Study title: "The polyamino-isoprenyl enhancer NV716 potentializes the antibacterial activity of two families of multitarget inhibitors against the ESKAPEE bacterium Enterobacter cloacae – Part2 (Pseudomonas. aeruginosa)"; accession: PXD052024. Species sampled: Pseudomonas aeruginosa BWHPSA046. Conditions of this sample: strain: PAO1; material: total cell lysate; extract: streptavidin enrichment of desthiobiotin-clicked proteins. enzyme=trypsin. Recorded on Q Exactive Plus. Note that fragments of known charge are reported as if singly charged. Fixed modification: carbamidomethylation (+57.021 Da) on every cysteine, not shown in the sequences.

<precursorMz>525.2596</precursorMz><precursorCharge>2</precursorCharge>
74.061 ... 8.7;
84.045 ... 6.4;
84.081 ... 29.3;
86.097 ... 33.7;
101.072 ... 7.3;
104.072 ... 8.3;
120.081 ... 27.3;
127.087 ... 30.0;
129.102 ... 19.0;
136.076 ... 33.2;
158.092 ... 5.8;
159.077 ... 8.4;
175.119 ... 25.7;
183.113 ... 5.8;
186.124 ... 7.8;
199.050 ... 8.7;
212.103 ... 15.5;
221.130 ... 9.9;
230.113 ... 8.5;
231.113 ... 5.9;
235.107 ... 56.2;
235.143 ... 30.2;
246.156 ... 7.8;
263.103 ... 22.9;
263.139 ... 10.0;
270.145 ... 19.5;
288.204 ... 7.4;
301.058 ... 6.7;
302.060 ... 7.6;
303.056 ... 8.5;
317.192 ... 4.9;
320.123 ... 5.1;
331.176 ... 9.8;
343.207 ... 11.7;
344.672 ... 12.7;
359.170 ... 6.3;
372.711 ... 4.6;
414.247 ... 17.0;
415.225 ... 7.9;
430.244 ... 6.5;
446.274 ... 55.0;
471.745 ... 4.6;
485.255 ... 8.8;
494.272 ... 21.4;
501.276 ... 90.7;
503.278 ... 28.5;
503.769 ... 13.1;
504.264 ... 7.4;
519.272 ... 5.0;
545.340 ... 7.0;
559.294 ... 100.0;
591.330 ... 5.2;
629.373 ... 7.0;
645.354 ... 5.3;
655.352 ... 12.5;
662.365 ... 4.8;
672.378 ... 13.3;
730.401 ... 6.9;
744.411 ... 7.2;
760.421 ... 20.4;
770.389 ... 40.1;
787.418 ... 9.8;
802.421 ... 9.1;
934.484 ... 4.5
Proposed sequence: DFGK[Carbamyl]GGQAAR
Confidence in the match: 90%
Other possibilities: none in contention
Modifications: carbamylation on K4
Chemical formula: C43H68N16O15
Theoretical neutral mass: 1048.5050 Da
Precursor mass error: -0.3 ppm
Cleavages seen: 7 of 9
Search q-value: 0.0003
Observed mass: 1048.505 Da
Marked peaks:
74.061 ... 8.7 [?];
84.045 ... 6.4 [Q-NH3 immonium];
84.081 ... 29.3 [?];
86.097 ... 33.7 [?];
101.072 ... 7.3 [Q immonium];
104.072 ... 8.3 [?];
120.081 ... 27.3 [F immonium];
127.087 ... 30.0 [?];
129.102 ... 19.0 [?];
136.076 ... 33.2 [?];
158.092 ... 5.8 [y1-NH3];
159.077 ... 8.4 [?];
175.119 ... 25.7 [y1];
183.113 ... 5.8 [?];
186.124 ... 7.8 [?];
199.050 ... 8.7 [?];
212.103 ... 15.5 [?];
221.130 ... 9.9 [?];
230.113 ... 8.5 [?];
231.113 ... 5.9 [?];
235.107 ... 56.2 [a2];
235.143 ... 30.2 [?];
246.156 ... 7.8 [y2];
263.103 ... 22.9 [b2];
263.139 ... 10.0 [?];
270.145 ... 19.5 [?];
288.204 ... 7.4 [?];
301.058 ... 6.7 [?];
302.060 ... 7.6 [?];
303.056 ... 8.5 [?];
317.192 ... 4.9 [y3];
320.123 ... 5.1 [b3];
331.176 ... 9.8 [?];
343.207 ... 11.7 [?];
344.672 ... 12.7 [?];
359.170 ... 6.3 [?];
372.711 ... 4.6 [?];
414.247 ... 17.0 [?];
415.225 ... 7.9 [?];
430.244 ... 6.5 [?];
446.274 ... 55.0 [?];
471.745 ... 4.6 [?];
485.255 ... 8.8 [?];
494.272 ... 21.4 [?];
501.276 ... 90.7 [?];
503.278 ... 28.5 [?];
503.769 ... 13.1 [?];
504.264 ... 7.4 [?];
519.272 ... 5.0 [?];
545.340 ... 7.0 [?];
559.294 ... 100.0 [y6];
591.330 ... 5.2 [?];
629.373 ... 7.0 [?];
645.354 ... 5.3 [?];
655.352 ... 12.5 [?];
662.365 ... 4.8 [?];
672.378 ... 13.3 [?];
730.401 ... 6.9 [y7];
744.411 ... 7.2 [?];
760.421 ... 20.4 [?];
770.389 ... 40.1 [y8-NH3];
787.418 ... 9.8 [y8];
802.421 ... 9.1 [?];
934.484 ... 4.5 [y9]